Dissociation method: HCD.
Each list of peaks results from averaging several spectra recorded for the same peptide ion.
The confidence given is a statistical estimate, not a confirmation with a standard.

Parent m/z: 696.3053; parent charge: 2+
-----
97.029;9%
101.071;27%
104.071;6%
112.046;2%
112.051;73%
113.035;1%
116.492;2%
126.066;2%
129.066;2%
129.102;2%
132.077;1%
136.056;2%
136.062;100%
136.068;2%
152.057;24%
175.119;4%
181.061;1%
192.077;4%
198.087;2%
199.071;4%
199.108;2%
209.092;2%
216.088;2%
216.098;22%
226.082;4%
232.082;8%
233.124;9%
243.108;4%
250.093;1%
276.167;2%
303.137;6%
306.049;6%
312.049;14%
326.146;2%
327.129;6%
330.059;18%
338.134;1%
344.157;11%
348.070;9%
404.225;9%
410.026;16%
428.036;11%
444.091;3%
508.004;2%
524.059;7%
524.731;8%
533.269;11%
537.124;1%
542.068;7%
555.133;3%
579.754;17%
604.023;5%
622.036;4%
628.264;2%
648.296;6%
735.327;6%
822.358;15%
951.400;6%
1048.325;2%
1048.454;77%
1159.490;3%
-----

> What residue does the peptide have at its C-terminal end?
Arginine, i.e. R.

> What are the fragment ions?
y1 +R = 175.119, y2 +T = 276.167, y4 +GA = 404.225, y5 +E = 533.269, y6 +D = 648.296, y7 +S = 735.327, y8 +S = 822.358, y9 +E = 951.400, y10 +P = 1048.454, y10²⁺ = 524.731, b2 +TN = 216.098, b3 +Q = 344.157, y11-NH3 = 1159.490, y11-H2O²⁺ = 579.754, b2-H2O = 198.087, b2-NH3 = 199.071, b3-H2O = 326.146, b3-NH3 = 327.129, Imm-Q = 101.071

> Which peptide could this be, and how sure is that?
TNQPESSDEGATR, 0.99

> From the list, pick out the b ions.
b2 and b3.

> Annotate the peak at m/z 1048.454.
Peak m/z 1048.454 -> y10: the last 10 residues (PESSDEGATR), charge 1+.

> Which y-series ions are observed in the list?
y1, y2, y4, y5, y6, y7, y8, y9 and y10.